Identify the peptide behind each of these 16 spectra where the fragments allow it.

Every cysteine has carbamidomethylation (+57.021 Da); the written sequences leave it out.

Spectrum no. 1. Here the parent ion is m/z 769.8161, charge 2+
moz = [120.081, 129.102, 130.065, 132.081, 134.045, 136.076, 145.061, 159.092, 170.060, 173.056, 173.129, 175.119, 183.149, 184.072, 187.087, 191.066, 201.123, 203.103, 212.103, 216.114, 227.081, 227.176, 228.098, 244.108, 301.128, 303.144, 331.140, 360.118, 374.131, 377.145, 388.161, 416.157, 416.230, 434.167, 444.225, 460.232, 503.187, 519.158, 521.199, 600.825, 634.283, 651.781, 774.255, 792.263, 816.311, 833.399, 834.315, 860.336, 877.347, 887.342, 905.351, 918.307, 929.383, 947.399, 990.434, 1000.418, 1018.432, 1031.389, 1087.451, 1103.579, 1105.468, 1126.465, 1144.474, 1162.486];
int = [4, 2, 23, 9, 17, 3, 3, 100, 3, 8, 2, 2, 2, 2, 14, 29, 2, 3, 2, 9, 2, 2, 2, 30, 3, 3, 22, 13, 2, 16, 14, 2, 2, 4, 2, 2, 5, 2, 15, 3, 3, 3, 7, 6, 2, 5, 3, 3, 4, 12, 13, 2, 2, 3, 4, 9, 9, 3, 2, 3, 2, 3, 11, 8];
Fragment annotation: no assignments
Suggested sequence: no peptide assigned

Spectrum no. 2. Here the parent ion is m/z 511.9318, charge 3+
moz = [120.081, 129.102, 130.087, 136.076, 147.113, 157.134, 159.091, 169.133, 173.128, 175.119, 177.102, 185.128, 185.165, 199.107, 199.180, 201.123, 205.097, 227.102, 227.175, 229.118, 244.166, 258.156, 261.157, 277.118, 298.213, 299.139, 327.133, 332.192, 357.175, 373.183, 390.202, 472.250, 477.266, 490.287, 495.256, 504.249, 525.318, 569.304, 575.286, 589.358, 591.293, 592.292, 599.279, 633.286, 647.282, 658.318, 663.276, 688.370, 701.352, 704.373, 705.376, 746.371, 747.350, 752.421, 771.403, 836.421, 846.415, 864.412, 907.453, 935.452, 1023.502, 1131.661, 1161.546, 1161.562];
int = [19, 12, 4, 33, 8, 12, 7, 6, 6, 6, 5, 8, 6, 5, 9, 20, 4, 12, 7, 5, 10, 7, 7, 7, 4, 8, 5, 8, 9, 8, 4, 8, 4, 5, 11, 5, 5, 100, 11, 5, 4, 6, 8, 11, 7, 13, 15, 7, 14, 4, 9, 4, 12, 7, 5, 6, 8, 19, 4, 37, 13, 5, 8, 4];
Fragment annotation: [(147.113, "y1 +K"), (244.166, "y2 +P"), (504.249, "y4 +EM"), (575.286, "y5 +A"), (688.370, "y6 +L"), (747.350, "b7"), (846.415, "b8 +V"), (129.102, "y1-H2O"), (130.087, "y1-NH3"), (120.081, "immonium F")]
Suggested sequence: KGPAFMDVLAEMPK (confidence 0.90)
Monoisotopic mass: 1532.7731 Da

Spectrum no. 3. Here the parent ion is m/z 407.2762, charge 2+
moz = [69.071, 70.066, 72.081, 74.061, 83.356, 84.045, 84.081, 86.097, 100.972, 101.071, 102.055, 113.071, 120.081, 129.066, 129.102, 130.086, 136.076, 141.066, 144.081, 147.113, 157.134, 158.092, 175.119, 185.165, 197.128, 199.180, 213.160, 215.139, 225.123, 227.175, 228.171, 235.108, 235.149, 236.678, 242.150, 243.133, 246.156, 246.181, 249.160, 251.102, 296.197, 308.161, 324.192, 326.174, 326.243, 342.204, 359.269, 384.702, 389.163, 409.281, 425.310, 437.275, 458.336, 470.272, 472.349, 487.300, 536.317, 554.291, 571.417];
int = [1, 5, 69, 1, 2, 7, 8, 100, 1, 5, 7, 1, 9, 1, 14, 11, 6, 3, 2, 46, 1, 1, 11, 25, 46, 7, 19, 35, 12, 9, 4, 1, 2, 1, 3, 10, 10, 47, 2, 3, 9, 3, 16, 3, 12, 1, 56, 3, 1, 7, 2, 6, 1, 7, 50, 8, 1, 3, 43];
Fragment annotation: [(147.113, "y1 +K"), (246.181, "y2 +V"), (359.269, "y3 +I"), (472.349, "y4 +I"), (236.678, "y4++"), (571.417, "y5 +V"), (243.133, "b2 +EL"), (342.204, "b3 +V"), (129.102, "y1-H2O"), (130.086, "y1-NH3"), (228.171, "y2-H2O"), (225.123, "b2-H2O"), (324.192, "b3-H2O"), (437.275, "b4-H2O"), (102.055, "a1"), (215.139, "a2"), (185.165, "internal LV-CO"), (199.180, "internal II-CO"), (213.160, "internal LV"), (227.175, "internal II"), (326.243, "internal LVI"), (425.310, "internal VIIV"), (72.081, "immonium V"), (84.045, "immonium E-H2O"), (84.081, "immonium K-NH3"), (86.097, "immonium L/I")]
Suggested sequence: ELVIIVK (confidence 0.80)

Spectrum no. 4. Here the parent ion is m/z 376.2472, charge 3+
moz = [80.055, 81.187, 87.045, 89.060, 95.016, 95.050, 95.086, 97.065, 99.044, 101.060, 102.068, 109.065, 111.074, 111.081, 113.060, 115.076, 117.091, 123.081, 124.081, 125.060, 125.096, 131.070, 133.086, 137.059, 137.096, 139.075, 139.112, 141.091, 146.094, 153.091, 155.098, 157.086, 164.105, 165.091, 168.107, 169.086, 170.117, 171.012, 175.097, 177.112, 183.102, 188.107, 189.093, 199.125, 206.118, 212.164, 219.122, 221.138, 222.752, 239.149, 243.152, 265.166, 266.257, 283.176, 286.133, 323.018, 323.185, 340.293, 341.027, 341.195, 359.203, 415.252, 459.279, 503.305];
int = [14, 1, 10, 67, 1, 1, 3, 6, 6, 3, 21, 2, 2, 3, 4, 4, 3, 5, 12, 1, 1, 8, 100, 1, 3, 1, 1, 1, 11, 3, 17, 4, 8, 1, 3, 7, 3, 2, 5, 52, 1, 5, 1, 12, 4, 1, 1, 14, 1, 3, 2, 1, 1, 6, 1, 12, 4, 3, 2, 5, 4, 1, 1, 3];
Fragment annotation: no assignments
Suggested sequence: unknown

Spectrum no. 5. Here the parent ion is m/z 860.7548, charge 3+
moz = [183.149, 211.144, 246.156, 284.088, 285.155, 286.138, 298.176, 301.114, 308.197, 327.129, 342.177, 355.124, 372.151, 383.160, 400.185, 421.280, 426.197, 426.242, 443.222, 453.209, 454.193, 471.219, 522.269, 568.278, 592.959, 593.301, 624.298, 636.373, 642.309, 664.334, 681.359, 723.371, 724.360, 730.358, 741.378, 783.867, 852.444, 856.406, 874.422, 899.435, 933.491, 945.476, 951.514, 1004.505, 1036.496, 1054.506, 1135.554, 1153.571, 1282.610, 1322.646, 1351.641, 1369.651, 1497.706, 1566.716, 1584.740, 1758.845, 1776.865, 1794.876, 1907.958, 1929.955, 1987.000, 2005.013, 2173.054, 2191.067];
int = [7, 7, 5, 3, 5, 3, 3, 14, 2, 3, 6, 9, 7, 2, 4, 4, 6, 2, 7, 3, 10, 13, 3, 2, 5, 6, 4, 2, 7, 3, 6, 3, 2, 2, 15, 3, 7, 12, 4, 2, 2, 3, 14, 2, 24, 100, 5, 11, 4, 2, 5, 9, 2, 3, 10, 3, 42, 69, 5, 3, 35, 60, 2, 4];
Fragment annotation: no assignments
Suggested sequence: no peptide assigned

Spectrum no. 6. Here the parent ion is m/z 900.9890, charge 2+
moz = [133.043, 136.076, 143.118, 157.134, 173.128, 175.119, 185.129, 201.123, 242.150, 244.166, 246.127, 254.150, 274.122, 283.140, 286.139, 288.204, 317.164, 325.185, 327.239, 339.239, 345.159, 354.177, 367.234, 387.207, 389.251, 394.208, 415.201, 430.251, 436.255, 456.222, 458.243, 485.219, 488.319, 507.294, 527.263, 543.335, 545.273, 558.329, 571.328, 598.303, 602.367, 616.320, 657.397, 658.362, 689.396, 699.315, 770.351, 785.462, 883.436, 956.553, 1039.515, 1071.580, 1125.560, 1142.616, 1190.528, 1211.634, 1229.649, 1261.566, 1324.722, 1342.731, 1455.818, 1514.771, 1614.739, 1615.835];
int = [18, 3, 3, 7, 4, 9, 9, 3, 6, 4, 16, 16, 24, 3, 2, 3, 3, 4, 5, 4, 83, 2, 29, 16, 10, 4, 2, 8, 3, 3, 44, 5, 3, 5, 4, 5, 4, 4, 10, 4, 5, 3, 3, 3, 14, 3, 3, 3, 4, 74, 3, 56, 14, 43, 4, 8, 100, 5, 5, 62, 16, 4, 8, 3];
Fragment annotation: [(175.119, "y1 +R"), (288.204, "y2 +L"), (389.251, "y3 +T"), (488.319, "y4 +V"), (602.367, "y5 +N"), (689.396, "y6 +S"), (185.129, "b2 +AI"), (345.159, "b3 +C"), (458.243, "b4 +I"), (571.328, "b5 +L"), (658.362, "b6 +S"), (883.436, "b9-NH3"), (157.134, "a2"), (317.164, "a3"), (430.251, "a4"), (543.335, "a5"), (387.207, "internal ICI"), (133.043, "immonium C(cam)")]
Suggested sequence: AICILSANGVISNVTLR (confidence 0.90)
Monoisotopic mass: 1799.9928 Da

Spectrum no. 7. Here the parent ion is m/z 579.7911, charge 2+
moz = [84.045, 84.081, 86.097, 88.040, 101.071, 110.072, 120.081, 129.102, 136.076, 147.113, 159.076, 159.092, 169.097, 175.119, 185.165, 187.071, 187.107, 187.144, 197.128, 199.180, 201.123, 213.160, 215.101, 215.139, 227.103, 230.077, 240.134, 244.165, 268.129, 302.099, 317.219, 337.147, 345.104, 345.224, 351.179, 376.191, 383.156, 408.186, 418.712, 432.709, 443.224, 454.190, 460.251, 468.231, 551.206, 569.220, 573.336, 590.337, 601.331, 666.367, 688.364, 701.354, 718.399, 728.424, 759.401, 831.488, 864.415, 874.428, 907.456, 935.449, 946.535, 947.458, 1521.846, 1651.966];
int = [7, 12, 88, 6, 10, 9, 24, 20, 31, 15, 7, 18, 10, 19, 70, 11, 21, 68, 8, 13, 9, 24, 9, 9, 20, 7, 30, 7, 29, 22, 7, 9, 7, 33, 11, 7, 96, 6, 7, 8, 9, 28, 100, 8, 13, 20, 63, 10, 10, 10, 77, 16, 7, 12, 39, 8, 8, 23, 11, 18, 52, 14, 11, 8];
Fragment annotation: no assignments
Suggested sequence: unknown

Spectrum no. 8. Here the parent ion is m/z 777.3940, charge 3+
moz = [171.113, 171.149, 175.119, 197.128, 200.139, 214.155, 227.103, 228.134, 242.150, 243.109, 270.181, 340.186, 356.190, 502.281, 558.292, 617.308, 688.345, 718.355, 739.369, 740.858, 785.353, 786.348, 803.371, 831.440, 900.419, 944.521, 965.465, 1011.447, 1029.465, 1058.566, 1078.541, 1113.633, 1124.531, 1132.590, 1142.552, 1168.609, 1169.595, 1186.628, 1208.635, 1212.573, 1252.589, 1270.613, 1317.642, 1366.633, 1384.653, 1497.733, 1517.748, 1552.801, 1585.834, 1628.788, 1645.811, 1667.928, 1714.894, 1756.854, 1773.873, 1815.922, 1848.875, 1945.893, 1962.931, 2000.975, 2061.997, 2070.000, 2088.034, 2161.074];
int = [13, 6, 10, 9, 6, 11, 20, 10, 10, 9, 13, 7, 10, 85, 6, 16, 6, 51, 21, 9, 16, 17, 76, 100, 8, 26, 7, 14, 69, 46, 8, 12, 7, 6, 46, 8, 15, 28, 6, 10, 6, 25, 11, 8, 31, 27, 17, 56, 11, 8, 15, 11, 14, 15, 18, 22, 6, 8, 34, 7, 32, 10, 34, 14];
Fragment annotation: no assignments
Suggested sequence: unassigned

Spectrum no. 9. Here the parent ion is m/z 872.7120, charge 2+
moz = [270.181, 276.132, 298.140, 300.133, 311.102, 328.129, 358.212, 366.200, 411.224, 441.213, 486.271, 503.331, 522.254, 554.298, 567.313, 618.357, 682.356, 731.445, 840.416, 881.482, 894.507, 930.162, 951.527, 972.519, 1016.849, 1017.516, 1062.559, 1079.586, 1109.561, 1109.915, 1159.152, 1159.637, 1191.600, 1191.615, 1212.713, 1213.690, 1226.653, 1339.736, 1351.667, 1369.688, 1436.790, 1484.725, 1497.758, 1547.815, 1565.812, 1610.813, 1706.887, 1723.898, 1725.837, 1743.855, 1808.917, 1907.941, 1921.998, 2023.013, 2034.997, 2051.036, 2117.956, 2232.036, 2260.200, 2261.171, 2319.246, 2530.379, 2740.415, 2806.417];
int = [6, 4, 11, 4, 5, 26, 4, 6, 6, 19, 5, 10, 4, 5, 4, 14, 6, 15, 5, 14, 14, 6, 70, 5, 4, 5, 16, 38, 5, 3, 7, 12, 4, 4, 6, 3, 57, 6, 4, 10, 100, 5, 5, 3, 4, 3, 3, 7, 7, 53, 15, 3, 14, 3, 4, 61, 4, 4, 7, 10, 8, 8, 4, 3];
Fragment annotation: no assignments
Suggested sequence: unidentified

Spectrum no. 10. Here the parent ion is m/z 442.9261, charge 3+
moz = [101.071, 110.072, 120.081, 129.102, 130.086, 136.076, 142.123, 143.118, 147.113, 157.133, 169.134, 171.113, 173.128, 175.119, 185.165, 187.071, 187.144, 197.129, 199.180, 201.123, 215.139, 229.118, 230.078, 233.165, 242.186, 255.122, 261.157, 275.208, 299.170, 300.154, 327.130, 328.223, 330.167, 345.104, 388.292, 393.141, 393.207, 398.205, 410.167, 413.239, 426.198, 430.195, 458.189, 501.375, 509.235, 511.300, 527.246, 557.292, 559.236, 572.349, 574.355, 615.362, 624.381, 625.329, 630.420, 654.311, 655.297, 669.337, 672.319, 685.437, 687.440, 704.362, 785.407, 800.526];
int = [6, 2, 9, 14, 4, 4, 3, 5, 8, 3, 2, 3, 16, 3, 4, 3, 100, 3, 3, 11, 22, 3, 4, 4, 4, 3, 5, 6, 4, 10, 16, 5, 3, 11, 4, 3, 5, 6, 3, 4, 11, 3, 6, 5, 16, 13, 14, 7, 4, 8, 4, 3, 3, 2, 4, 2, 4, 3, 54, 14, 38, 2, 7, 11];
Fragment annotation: no assignments
Suggested sequence: no peptide assigned

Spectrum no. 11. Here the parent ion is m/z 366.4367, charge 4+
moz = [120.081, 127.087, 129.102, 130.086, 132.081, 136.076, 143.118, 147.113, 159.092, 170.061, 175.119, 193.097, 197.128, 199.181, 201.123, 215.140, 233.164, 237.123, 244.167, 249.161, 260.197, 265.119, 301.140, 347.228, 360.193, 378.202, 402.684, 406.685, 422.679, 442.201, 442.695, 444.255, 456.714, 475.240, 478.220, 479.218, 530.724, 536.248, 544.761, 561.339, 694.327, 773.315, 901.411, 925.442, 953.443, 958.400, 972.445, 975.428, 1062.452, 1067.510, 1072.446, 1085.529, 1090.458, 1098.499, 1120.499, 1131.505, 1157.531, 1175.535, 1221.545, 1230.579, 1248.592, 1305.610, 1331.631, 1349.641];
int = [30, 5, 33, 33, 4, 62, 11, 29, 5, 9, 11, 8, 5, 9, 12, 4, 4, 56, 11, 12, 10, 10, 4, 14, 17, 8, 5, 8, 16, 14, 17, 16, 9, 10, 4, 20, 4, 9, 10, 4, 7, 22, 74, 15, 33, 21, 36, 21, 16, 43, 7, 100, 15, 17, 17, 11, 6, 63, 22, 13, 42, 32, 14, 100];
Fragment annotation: no assignments
Suggested sequence: no confident match

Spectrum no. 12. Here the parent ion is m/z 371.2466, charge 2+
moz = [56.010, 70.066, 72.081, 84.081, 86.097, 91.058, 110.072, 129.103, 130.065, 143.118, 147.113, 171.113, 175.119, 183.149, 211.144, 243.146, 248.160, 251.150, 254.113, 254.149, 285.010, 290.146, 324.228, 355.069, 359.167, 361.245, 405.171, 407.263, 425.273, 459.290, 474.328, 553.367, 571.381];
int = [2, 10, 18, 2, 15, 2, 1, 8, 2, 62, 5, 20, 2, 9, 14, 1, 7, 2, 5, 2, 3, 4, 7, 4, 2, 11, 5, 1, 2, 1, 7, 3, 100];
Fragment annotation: [(147.113, "y1 +K"), (248.160, "y2 +T"), (361.245, "y3 +L"), (474.328, "y4 +L"), (571.381, "y5 +P"), (171.113, "b2 +AV"), (129.103, "y1-H2O"), (553.367, "y5-H2O"), (143.118, "a2"), (183.149, "internal PL-CO"), (211.144, "internal PL"), (324.228, "internal PLL"), (425.273, "internal PLLT"), (70.066, "immonium P"), (72.081, "immonium V"), (84.081, "immonium K-NH3"), (86.097, "immonium L/I")]
Suggested sequence: AVPLLTK (confidence 0.85)
Monoisotopic mass: 740.4796 Da

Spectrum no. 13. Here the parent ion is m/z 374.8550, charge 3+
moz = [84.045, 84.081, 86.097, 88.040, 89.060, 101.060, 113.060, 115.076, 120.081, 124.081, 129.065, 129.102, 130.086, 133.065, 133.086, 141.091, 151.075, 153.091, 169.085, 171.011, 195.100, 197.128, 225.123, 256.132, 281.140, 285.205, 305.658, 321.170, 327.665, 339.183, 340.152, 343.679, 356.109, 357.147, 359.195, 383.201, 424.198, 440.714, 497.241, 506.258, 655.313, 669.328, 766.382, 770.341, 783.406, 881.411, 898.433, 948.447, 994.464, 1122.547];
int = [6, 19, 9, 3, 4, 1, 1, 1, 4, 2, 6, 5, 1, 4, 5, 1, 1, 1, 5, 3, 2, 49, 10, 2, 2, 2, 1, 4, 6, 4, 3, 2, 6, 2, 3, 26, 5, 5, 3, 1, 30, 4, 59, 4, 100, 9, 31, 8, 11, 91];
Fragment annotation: no assignments
Suggested sequence: unassigned

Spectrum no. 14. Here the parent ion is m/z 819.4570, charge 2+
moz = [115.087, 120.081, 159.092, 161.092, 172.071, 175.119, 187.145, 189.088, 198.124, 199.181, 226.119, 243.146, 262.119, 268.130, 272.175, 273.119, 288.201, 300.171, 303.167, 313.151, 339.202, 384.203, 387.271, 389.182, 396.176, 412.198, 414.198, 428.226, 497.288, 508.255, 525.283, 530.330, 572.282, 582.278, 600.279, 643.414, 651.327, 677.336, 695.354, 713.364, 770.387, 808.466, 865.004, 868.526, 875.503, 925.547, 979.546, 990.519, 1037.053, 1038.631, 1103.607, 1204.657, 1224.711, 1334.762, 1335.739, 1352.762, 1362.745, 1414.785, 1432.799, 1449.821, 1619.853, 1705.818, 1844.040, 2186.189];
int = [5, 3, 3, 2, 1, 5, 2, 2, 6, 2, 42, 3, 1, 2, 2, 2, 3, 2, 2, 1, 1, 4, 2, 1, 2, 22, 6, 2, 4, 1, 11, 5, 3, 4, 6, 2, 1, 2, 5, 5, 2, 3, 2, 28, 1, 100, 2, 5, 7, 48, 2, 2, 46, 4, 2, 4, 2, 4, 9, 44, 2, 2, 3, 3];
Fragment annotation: no assignments
Suggested sequence: no reliable match

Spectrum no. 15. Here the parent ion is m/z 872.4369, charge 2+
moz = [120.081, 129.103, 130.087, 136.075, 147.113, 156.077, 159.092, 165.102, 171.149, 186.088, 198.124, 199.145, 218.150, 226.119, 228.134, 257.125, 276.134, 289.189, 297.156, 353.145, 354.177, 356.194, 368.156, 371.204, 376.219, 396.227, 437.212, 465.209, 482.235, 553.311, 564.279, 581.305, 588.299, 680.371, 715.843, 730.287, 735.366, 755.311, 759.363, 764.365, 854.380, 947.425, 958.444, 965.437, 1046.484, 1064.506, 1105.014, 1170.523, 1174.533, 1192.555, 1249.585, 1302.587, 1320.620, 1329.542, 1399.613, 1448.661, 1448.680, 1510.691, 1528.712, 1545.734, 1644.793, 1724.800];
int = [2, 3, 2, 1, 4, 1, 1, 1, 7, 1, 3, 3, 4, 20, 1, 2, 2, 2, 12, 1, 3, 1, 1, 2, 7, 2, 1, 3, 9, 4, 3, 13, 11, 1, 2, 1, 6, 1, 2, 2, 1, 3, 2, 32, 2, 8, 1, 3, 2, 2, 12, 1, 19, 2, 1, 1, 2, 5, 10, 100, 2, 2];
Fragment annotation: no assignments
Suggested sequence: no peptide assigned

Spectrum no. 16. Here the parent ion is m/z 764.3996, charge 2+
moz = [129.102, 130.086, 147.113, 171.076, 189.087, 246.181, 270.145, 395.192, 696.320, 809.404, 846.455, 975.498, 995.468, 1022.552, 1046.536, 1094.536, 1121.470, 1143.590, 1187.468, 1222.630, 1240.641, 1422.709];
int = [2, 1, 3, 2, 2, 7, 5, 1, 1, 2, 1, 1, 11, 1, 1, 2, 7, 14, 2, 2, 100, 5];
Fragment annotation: no assignments
Suggested sequence: not identified

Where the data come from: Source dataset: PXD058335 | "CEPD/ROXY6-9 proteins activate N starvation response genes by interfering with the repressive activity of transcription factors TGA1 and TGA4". The origin of the sample is Arabidopsis thaliana. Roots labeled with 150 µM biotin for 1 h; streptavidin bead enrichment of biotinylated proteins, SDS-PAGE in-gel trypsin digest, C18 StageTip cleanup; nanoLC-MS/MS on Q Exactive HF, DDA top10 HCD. Protein digestion was performed with trypsin. The measurements were made on Q Exactive HF. Fragment m/z values are singly charged equivalents where a charge could be assigned, and as recorded otherwise.